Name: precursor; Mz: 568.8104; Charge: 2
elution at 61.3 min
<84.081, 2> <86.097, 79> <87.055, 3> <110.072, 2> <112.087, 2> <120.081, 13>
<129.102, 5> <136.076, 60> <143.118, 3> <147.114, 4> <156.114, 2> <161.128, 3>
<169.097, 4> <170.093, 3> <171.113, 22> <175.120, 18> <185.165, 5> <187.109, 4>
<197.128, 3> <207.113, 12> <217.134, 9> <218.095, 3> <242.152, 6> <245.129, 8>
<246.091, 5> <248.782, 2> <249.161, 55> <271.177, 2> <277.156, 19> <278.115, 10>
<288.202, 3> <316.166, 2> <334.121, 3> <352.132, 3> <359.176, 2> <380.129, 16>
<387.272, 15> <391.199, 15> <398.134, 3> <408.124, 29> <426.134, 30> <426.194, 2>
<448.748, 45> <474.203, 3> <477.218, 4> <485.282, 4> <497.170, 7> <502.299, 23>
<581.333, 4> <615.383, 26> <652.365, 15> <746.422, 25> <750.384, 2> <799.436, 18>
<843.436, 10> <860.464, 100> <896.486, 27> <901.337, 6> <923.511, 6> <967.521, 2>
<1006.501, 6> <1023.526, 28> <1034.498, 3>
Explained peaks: y1+ (175.120) | y2+ (288.202) | y3+ (387.272) | y4+ (502.299) | y5+ (615.383) | y6+ (746.422) | y7+ (860.464) | y8+ (1023.526) | b2+ (277.156) | b3+ (391.199) | y2-NH3+ (271.177) | y7-NH3+ (843.436) | y8-NH3+ (1006.501) | a2+ (249.161) | internal-NM-CO (218.095) | internal-NM (246.091) | internal-YN (278.115) | internal-NMI (359.176) | internal-NMID (474.203) | Imm-L/I (86.097) | Imm-N (87.055) | Imm-R-NH3 (112.087) | Imm-Y (136.076)
Possible identities:
1. IYNMIDVLR [firm, 99%]
Mods: none | Calculated monoisotopic mass: 1135.6060 Da | Cleavages seen: 8 of 8
Probably co-isolated: LGAPFASSFLK [z=2] - y1+ (147.114) | b2+ (171.113) | b3+ (242.152) | y5+ (581.333) | y6+ (652.365) | y7+ (799.436) | y8+ (896.486) | y9+ (967.521)

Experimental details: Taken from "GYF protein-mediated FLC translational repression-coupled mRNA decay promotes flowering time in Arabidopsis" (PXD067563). The sample was sourced from Arabidopsis thaliana. The protease here was trypsin. These are HCD spectra acquired on Orbitrap Eclipse.